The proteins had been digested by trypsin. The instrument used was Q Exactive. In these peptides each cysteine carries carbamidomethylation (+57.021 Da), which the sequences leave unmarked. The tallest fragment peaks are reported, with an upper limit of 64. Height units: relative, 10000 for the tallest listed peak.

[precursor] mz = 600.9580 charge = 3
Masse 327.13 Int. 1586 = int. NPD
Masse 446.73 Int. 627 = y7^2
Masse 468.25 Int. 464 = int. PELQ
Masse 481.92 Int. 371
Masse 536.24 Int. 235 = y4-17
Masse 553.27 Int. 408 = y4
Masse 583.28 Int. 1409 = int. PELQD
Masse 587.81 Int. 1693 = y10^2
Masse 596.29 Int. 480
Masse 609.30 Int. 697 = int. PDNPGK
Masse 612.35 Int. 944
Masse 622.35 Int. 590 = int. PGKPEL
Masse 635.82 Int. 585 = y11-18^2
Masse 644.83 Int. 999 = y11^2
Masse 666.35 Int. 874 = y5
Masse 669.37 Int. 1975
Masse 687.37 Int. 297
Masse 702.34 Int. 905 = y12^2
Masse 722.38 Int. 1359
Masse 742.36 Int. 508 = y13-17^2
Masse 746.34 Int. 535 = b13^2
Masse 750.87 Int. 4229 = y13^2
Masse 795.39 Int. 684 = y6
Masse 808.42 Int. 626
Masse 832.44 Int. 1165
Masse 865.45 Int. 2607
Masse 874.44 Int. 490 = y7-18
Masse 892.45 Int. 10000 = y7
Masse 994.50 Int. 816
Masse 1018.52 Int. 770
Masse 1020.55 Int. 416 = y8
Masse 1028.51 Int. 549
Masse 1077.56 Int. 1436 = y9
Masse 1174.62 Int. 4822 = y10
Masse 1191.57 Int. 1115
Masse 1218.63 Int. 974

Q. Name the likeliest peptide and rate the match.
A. WNPDNPGKPELQDYK (high)